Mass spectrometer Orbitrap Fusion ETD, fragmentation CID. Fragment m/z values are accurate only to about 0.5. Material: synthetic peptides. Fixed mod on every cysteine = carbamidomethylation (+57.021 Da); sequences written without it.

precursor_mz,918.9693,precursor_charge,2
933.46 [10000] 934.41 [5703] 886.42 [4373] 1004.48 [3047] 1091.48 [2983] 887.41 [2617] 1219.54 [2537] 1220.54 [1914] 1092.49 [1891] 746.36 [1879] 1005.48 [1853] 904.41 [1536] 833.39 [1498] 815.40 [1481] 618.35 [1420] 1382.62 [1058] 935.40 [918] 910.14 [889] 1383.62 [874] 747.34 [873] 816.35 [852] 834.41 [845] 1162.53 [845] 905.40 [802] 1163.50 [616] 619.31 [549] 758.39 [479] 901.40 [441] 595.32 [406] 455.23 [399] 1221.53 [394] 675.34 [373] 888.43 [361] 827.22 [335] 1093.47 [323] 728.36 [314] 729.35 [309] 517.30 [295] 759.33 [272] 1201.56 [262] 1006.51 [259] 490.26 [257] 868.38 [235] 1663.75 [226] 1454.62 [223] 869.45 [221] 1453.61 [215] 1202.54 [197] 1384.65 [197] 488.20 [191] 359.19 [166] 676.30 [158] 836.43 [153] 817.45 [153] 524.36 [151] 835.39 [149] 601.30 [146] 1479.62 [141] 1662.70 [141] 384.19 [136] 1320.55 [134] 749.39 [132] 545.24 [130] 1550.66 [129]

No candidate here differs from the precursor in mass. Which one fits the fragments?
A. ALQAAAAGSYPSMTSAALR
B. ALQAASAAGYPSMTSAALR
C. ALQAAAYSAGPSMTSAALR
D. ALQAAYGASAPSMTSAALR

Selected: D, ALQAAYGASAPSMTSAALR.

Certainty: 99%
Annotated peaks: {"359.19": "y3+", "384.19": "b4+", "455.23": "b5+", "517.30": "y5+", "618.35": "y6+ or b6+", "675.34": "b7+", "676.30": "b7+ isotope", "728.36": "b8-H2O+", "746.36": "b8+", "747.34": "b8+ isotope", "749.39": "y7+", "815.40": "b9-H2O+", "833.39": "b9+", "834.41": "b9+ isotope", "836.43": "y8+", "886.42": "b10-H2O+", "904.41": "b10+", "905.40": "b10+ isotope", "910.14": "precursor-H2O++", "933.46": "y9+", "934.41": "y9+ isotope", "1004.48": "y10+", "1005.48": "y10+ isotope", "1091.48": "y11+", "1092.49": "y11+ isotope", "1162.53": "y12+", "1163.50": "y12+ isotope", "1219.54": "y13+ or b13+", "1320.55": "b14+", "1382.62": "y14+", "1383.62": "y14+ isotope", "1453.61": "y15+", "1454.62": "y15+ isotope"}